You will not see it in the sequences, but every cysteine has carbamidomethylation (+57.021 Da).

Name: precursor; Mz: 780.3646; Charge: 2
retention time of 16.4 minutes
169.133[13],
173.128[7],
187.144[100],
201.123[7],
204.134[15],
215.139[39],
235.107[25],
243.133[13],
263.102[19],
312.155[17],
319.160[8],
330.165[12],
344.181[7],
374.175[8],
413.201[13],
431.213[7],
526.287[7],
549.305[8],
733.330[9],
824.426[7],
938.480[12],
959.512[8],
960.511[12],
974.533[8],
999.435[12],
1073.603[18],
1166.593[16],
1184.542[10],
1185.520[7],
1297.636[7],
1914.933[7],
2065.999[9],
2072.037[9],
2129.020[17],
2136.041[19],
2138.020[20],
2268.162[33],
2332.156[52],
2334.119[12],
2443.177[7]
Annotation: y5 (549.305), y7 +FQ (824.426), y8 +N (938.480), y10 +DM (1184.542), y11 +L (1297.636), b2 +DF (263.102), a2 (235.107)
Candidates:
* DFLDMNFQSLAMK, probability 90%
Modifications: none | Formula: C69H106N16O21S2 | Calculated monoisotopic mass: 1558.7160 Da | Precursor error: -0.9 ppm | Matched intensity: 14% | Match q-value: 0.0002 | Observed mass: 1558.715 Da | Order taken from the database: D1-F2, D4-M5, F7-Q8, S9-K13
Apparently also in the isolation window: TIESILEPVAQQISHLVIM[Oxidation]HEEGEVDGK, 4+, precursor 780.15. Ions: y2 (204.134), b2 (215.139), y3 (319.160), b3 (344.181), b4 (431.213), y9 (999.435), y19 (2136.041), y21 (2332.156)

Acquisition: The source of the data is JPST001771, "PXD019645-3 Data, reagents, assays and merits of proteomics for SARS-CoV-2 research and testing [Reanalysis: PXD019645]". The sample: material: cells. Peptides were produced with trypsin as the protease. Instrument used: Orbitrap Fusion Lumos.